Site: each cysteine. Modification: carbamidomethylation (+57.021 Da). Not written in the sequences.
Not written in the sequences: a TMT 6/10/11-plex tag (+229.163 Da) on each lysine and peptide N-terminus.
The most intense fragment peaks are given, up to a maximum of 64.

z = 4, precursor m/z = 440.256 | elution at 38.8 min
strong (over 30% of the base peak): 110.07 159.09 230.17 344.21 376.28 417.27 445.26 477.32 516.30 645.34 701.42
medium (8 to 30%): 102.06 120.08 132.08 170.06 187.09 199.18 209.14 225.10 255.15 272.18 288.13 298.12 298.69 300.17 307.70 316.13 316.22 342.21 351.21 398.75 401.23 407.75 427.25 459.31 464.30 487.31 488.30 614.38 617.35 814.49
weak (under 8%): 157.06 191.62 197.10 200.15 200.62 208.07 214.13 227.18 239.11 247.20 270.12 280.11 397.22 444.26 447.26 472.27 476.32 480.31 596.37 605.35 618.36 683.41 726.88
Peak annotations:
376.28 → y1
477.32 → y2
614.38 → y3
307.70 → y3^2+
701.42 → y4
351.21 → y4^2+
814.49 → y5
407.75 → y5^2+
464.30 → y6^2+
472.27 → y10^3+
344.21 → b1
445.26 → b2
516.30 → b3
645.34 → b4
459.31 → y2-H2O
596.37 → y3-H2O
298.69 → y3-H2O^2+
683.41 → y4-H2O
342.21 → y4-H2O^2+
398.75 → y5-H2O^2+
427.25 → b2-H2O
316.22 → a1
417.27 → a2
488.30 → a3
617.35 → a4
197.10 → internal SH-CO
199.18 → internal LL-CO
225.10 → internal SH
227.18 → internal LL
239.11 → internal HT
272.18 → internal WL-CO
288.13 → internal EW-CO
298.12 → internal EW-H2O
300.17 → internal WL
316.13 → internal EW
102.06 → imm E
110.07 → imm H
159.09 → imm W
230.17 → whole tag
What it could be: {"NTAEWLLSHTK": "99%"}
Mods: only the fixed ones; Monoisotopic mass: 1756.9878 Da; Matched intensity: 85%; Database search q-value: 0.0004; Organism: Homo sapiens

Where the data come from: Organism of origin: Homo sapiens. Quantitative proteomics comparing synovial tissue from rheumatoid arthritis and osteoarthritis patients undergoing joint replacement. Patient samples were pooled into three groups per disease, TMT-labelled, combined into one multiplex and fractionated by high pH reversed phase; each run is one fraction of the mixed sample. Conditions of this sample: run type: fraction series; material: synovial tissue; mixed groups: rheumatoid arthritis pools and osteoarthritis pools; extract: high pH reversed-phase peptide fraction. The enzyme used for digestion was trypsin. These are HCD spectra acquired on Q Exactive.